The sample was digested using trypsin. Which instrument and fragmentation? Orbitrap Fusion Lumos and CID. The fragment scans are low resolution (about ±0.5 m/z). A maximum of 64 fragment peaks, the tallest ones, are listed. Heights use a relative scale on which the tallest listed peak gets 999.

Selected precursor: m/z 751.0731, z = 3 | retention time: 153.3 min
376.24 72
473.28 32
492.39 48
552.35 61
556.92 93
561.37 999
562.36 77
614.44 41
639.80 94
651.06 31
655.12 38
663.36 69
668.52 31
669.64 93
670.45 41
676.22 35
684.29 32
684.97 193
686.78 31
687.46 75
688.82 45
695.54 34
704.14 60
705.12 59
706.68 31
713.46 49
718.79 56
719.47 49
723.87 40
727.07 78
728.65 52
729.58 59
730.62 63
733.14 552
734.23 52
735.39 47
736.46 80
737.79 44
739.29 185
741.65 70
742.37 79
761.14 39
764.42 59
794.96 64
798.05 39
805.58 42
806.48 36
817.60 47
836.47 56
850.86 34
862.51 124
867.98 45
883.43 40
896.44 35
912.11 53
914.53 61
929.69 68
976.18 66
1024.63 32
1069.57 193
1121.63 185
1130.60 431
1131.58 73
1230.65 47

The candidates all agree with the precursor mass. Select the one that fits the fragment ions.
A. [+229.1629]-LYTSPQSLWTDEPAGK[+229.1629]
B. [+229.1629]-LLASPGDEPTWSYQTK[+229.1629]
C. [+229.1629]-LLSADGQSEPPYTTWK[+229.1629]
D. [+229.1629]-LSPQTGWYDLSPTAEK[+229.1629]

Answer: C
Ion types: b and y; matched: 3 for A, 6 for B, 13 for C and 4 for D.

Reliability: almost certain
Peak labels: y1 (376.24), y4 (764.42), y6 (1024.63), y7 (1121.63), y7²⁺ (561.37), y9²⁺ (669.64), y10²⁺ (733.14), b4 (614.44), b5 (729.58), b7 (914.53), b9 (1130.60), b13²⁺ (794.96), b9-H2O²⁺ (556.92), b9 13C (1131.58)